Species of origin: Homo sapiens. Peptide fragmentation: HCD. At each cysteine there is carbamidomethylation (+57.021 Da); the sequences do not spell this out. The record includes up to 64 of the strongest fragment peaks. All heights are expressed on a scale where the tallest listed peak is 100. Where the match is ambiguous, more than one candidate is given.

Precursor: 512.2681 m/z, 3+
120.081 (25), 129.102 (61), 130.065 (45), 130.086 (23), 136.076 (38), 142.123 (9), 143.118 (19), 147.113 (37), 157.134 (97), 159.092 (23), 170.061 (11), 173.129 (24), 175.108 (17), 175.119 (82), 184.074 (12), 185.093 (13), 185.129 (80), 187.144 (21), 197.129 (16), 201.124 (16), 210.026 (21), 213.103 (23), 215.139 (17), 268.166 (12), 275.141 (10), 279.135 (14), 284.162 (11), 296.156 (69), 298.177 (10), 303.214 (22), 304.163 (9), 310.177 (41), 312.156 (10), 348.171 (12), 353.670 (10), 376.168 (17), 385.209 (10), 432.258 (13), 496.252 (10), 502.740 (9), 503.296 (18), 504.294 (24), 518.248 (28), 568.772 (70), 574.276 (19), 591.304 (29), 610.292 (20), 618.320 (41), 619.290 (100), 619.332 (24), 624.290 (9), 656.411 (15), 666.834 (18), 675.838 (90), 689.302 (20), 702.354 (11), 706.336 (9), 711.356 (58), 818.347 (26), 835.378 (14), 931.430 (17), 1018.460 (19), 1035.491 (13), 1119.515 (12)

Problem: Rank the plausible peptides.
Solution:
- LALTTSLEDMRER | very high

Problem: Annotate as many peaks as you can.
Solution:
157.134,a2
173.129,internal SL-CO
175.119,y1
185.129,b2
187.144,internal LT-CO
197.129,internal LT-H2O
201.124,internal SL
215.139,internal LT
296.156,y4++
304.163,y2
353.670,y5++
518.248,y8++
568.772,y9++
574.276,y4-NH3
591.304,y4
610.292,y10-H2O++
619.290,y10++
666.834,y11-H2O++
675.838,y11++
689.302,y5-NH3
702.354,y12-H2O++
706.336,y5
711.356,y12++
818.347,y6-NH3
835.378,y6
931.430,y7-NH3
1018.460,y8-NH3
1035.491,y8
1119.515,y9-NH3